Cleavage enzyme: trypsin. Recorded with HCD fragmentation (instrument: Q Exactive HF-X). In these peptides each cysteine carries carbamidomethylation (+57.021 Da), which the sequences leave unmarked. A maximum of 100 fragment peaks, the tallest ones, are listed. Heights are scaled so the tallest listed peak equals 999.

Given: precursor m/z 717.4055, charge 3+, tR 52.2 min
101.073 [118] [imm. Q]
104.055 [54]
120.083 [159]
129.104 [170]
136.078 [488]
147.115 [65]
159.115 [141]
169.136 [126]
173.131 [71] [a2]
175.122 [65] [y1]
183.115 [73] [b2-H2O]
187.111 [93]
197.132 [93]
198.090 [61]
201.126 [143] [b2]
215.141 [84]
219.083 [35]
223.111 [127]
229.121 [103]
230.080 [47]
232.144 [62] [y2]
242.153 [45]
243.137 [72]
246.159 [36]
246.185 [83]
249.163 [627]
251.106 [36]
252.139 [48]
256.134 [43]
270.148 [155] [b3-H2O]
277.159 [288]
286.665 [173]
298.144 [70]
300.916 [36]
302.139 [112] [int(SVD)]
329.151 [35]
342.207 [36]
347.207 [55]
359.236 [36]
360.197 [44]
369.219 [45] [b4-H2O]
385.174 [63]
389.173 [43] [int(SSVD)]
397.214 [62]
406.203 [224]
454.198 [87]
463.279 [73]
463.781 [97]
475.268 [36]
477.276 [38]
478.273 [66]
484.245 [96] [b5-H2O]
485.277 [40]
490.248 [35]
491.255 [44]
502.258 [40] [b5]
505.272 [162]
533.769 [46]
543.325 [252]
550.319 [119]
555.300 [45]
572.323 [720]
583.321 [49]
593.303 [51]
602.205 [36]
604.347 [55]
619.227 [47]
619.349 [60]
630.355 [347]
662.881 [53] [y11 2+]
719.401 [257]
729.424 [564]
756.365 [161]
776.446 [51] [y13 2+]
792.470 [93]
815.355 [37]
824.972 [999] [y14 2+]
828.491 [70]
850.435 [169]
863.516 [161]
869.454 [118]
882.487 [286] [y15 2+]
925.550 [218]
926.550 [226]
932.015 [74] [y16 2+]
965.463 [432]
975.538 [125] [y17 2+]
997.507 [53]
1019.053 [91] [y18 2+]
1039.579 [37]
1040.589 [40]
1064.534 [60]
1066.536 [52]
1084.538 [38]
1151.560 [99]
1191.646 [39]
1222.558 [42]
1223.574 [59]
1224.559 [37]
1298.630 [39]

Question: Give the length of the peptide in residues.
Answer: 19 residues long.

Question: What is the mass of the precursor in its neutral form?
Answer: (m/z − 1.00728) × 3 = 2149.195 Da.

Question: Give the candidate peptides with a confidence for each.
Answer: LSSVDPNLQNIPIRLEEGR (0.90)
Probable second peptide in the scan: SYKVDYLQSVDMFPQTAR, charge 3, m/z 716.70; its peaks: 246.159 [y2]; 251.106 [b2]; 347.207 [y3]; 475.268 [y4]; 478.273 [b4]; 572.323 [y5]; 593.303 [b5]; 756.365 [b6]; 850.435 [y7]; 869.454 [b7]; 965.463 [y8]; 997.507 [b8]; 1064.534 [y9]